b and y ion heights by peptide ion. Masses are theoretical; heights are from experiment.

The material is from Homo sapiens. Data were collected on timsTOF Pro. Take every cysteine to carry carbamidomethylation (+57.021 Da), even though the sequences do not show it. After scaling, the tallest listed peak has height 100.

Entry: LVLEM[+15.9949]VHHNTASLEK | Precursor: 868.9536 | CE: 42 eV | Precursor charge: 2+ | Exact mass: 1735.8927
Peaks
213.160	51 [b2]
276.155	59 [y2]
326.244	74 [b3]
389.239	50 [y3]
455.286	100 [b4]
476.271	79 [y4]
547.309	56 [y5]
602.322	83 [b5]
648.356	48 [y6]
701.390	32 [b6]
762.399	27 [y7]
838.449	92 [b7]
899.458	65 [y8]
975.508	37 [b8]
1036.517	41 [y9]
1089.551	28 [b9]
1135.585	89 [y10]
1261.636	10 [b11]
1348.668	26 [b12]
1590.794	10 [b14]

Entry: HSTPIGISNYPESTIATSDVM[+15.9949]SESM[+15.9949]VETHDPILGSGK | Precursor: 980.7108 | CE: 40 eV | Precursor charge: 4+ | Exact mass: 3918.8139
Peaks
291.166	24 [y3]
326.146	53 [b3]
353.698	36 [b7++]
397.214	46 [b8++]
461.272	40 [y5]
535.767	98 [b10++]
536.283	15 [b5]
584.293	70 [b11++]
593.304	52 [b6]
648.815	45 [b12++]
671.409	65 [y7]
692.331	37 [b13++]
700.348	54 [y13++]
706.388	70 [b7]
742.854	35 [b14++]
743.864	53 [y14++]
786.436	6 [y8]
793.420	47 [b8]
834.915	57 [b16++]
851.901	55 [y16++]
907.463	33 [b9]
923.495	7 [y9]
925.419	100 [y17++]
974.953	22 [y18++]
1024.542	30 [y10]
1032.467	24 [y19++]
1070.526	70 [b10]
1075.983	42 [y20++]
1109.520	25 [b21++]
1126.506	50 [y21++]
1153.585	22 [y11]
1162.025	64 [y22++]
1217.558	16 [b23++]
1218.567	41 [y23++]
1269.091	14 [y24++]
1296.622	24 [b12]
1312.607	52 [y25++]
1377.128	31 [y26++]
1425.655	77 [y27++]
1484.702	30 [b14]
1486.721	14 [y14]
1507.186	53 [y28++]

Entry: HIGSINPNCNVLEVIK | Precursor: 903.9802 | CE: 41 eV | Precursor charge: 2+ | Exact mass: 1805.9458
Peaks
251.150	22 [b2]
260.197	56 [y2]
308.172	22 [b3]
359.265	16 [y3]
395.204	14 [b4]
488.308	29 [y4]
508.288	62 [b5]
601.392	24 [y5]
622.331	100 [b6]
700.460	4 [y6]
719.383	18 [b7]
814.503	21 [y7]
833.426	17 [b8]
974.534	20 [y8]
993.457	12 [b9]
1088.577	25 [y9]
1185.630	14 [y10]
1206.568	4 [b11]
1299.673	34 [y11]
1412.757	7 [y12]
1448.695	22 [b13]
1547.763	19 [b14]
1556.810	4 [y14]
1660.848	4 [b15]

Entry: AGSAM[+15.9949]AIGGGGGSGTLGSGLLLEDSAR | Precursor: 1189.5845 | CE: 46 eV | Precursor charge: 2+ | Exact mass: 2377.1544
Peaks
333.188	46 [y3]
434.170	43 [b5]
448.215	100 [y4]
505.208	68 [b6]
577.258	64 [y5]
618.292	91 [b7]
675.313	57 [b8]
690.342	79 [y6]
732.334	54 [b9]
789.356	51 [b10]
803.426	62 [y7]
846.377	11 [b11]
903.399	58 [b12]
973.531	59 [y9]
990.431	23 [b13]
1047.452	11 [b14]
1060.563	83 [y10]
1117.585	48 [y11]
1230.669	59 [y12]
1261.584	27 [b16]
1405.638	11 [b18]
1646.834	38 [y18]
1688.827	11 [b21]

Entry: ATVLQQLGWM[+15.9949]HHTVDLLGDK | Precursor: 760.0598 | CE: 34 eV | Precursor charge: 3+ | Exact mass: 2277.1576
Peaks
319.161	54 [y3]
385.245	37 [b4]
432.245	48 [y4]
545.329	55 [y5]
641.316	80 [y11++]
641.362	44 [b6]
660.356	82 [y6]
754.446	29 [b7]
759.425	10 [y7]
760.377	72 [b13++]
762.867	100 [y13++]
883.438	79 [y15++]
947.467	83 [y16++]
997.531	38 [y9]
997.547	38 [b9]
1004.009	46 [y17++]
1053.544	28 [y18++]

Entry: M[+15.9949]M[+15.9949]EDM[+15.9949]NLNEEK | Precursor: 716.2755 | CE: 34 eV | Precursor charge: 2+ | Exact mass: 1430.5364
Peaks
276.155	27 [y2]
295.078	33 [b2]
405.198	39 [y3]
424.121	79 [b3]
519.241	100 [y4]
539.148	34 [b4]
632.325	61 [y5]
686.183	24 [b5]
746.368	29 [y6]
800.226	30 [b6]
893.403	86 [y7]
913.310	6 [b7]
1008.430	37 [y8]
1027.353	27 [b8]
1137.473	64 [y9]
1156.396	28 [b9]
1284.508	7 [y10]

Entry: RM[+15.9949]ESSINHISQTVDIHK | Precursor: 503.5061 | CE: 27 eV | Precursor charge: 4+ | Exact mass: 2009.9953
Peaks
256.645	20 [y4++]
260.613	11 [b4++]
284.172	31 [y2]
304.129	5 [b5++]
304.144	5 [b2]
356.703	17 [y6++]
360.671	21 [b6++]
397.256	39 [y3]
433.186	16 [b3]
464.248	13 [y8++]
486.222	62 [b8++]
512.283	100 [y4]
520.218	22 [b4]
542.764	29 [b9++]
586.280	63 [b10++]
589.320	11 [y10++]
607.250	44 [b5]
611.351	49 [y5]
646.341	8 [y11++]
650.309	39 [b11++]
700.833	14 [b12++]
712.399	20 [y6]
720.334	23 [b6]
789.915	9 [y14++]
834.377	27 [b7]
840.457	5 [y7]
927.489	15 [y8]
971.436	2 [b8]
1040.573	6 [y9]
1084.520	5 [b9]
1291.675	2 [y11]

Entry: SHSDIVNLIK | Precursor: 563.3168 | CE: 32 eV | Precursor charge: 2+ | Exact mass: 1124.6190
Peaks
225.098	71 [b2]
260.197	42 [y2]
312.130	55 [b3]
373.281	32 [y3]
427.157	56 [b4]
487.324	100 [y4]
540.241	51 [b5]
586.392	29 [y5]
639.310	13 [b6]
699.476	34 [y6]
753.353	62 [b7]
814.503	25 [y7]
866.437	36 [b8]
901.535	69 [y8]
979.521	34 [b9]

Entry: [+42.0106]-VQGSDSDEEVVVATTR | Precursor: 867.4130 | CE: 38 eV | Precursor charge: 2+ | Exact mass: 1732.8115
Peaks
270.145	45 [b2]
276.167	36 [y2]
377.214	77 [y3]
414.198	45 [b4]
448.251	100 [y4]
529.225	40 [b5]
547.320	79 [y5]
616.257	21 [b6]
646.388	77 [y6]
731.284	57 [b7]
745.457	30 [y7]
860.327	46 [b8]
874.499	11 [y8]
989.369	58 [b9]
1003.542	9 [y9]
1088.438	49 [b10]
1118.569	33 [y10]
1187.506	42 [b11]
1205.601	50 [y11]
1286.575	12 [b12]
1320.628	26 [y12]
1357.612	41 [b13]
1407.660	34 [y13]
1464.681	49 [y14]

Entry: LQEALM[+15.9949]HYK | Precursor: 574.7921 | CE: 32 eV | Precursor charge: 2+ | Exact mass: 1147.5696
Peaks
242.150	90 [b2]
310.176	99 [y2]
371.193	71 [b3]
442.230	28 [b4]
447.235	90 [y3]
594.270	87 [y4]
707.354	100 [y5]
778.392	84 [y6]
839.408	40 [b7]
907.434	59 [y7]
1035.493	57 [y8]

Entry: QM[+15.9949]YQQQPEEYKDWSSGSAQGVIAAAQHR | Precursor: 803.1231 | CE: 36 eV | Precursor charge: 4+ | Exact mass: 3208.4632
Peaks
276.101	23 [b2]
291.659	30 [y5++]
312.178	23 [y2]
327.178	45 [y6++]
383.720	49 [y7++]
433.254	30 [y8++]
439.165	41 [b3]
440.236	9 [y3]
461.764	46 [y9++]
511.274	70 [y4]
525.794	35 [y10++]
561.312	33 [y11++]
567.223	25 [b4]
582.311	51 [y5]
604.828	18 [y12++]
633.339	19 [y13++]
653.348	100 [y6]
676.855	28 [y14++]
695.282	52 [b5]
720.371	27 [y15++]
766.432	91 [y7]
813.411	22 [y16++]
823.340	13 [b6]
865.500	23 [y8]
870.924	24 [y17++]
920.393	19 [b7]
922.522	23 [y9]
934.972	16 [y18++]
1001.418	4 [b16++]
1016.503	10 [y19++]
1044.934	22 [b17++]
1049.436	17 [b8]
1050.580	18 [y10]
1080.452	20 [b18++]
1081.025	14 [y20++]
1121.617	18 [y11]
1145.546	8 [y21++]
1172.992	4 [b20++]
1194.072	17 [y22++]
1222.527	23 [b21++]
1439.735	26 [y15]

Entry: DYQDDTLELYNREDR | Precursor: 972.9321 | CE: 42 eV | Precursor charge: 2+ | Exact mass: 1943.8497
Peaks
290.146	100 [y2]
522.183	21 [b4]
575.290	43 [y4]
637.210	27 [b5]
738.258	9 [b6]
965.480	20 [y7]
980.384	29 [b8]
1093.468	21 [b9]
1094.522	70 [y8]